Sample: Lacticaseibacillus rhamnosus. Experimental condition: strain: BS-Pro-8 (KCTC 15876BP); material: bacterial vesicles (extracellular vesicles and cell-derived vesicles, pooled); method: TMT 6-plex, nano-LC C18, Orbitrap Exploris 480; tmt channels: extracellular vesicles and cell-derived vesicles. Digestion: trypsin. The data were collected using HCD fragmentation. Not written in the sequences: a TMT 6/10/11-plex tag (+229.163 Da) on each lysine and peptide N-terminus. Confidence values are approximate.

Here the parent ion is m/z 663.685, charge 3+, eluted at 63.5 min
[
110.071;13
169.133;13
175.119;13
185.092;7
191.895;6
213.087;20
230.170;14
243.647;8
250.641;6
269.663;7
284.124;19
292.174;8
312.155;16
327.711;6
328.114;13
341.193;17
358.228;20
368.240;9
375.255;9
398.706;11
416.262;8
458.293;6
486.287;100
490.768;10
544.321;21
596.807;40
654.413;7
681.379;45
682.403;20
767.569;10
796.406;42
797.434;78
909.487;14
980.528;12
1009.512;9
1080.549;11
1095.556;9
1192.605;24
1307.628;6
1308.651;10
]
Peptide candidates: {"QQPVDPDAIDHQQLR": "confident"}
Modifications: only the fixed ones | Elemental formula: C82[13C]4H138N25[15N]O28 | Theoretical neutral mass: 1988.0278 Da | Bond coverage: 12 of 14 | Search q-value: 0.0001 | Stretches of unproven order: P3-V4, Q13-L14
Matched peaks:
m/z 175.12: y1
m/z 416.26: y3
m/z 544.32: y4
m/z 681.38: y5
m/z 341.19: y5(2+)
m/z 796.41: y6
m/z 398.71: y6(2+)
m/z 909.49: y7
m/z 980.53: y8
m/z 490.77: y8(2+)
m/z 1095.56: y9
m/z 1192.61: y10
m/z 596.81: y10(2+)
m/z 1307.63: y11
m/z 358.23: b1
m/z 486.29: b2
m/z 682.40: b4
m/z 797.43: b5
m/z 1009.51: b7
m/z 1080.55: b8
m/z 1308.65: b10
m/z 458.29: a2
m/z 654.41: a4
m/z 185.09: internal-DP-CO
m/z 213.09: internal-DP
m/z 284.12: internal-PDA
m/z 312.16: internal-PVD
m/z 328.11: internal-DPD
m/z 110.07: immonium H
m/z 230.17: tag ion